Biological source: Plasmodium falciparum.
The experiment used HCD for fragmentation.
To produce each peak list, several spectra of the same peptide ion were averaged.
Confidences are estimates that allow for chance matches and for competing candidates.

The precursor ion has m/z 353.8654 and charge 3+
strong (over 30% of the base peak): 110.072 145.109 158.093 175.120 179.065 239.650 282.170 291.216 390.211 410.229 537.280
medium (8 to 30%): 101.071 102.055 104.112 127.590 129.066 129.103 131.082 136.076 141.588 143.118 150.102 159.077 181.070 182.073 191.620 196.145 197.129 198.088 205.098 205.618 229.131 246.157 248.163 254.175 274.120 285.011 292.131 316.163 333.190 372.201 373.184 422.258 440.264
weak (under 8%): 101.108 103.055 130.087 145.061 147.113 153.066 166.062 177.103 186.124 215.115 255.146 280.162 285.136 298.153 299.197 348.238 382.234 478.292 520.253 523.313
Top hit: (+144.10)-HQIFGSAR, 0.99
Mods: an iTRAQ 4-plex tag on the N-terminus
Chemical formula: C44[13C]3H74N15[15N]O12
Calculated monoisotopic mass: 1058.5743 Da
Intensity explained: 61%
Backbone bonds with an ion: 7 of 7
Stretches of unproven order: none
Annotated peaks: {"175.120": "y1", "246.157": "y2", "333.190": "y3", "390.211": "y4", "537.280": "y5", "282.170": "b1", "141.588": "b1^2+", "410.229": "b2", "205.618": "b2^2+", "523.313": "b3", "158.093": "y1-NH3", "229.131": "y2-NH3", "316.163": "y3-NH3", "372.201": "y4-H2O", "373.184": "y4-NH3", "520.253": "y5-NH3", "254.175": "a1", "382.234": "a2", "131.082": "int. SA-CO", "145.061": "int. GS", "159.077": "int. SA", "177.103": "int. FG-CO", "205.098": "int. FG", "274.120": "int. FGS-H2O", "292.131": "int. FGS", "101.071": "imm. Q", "110.072": "imm. H", "145.109": "cleaved tag"}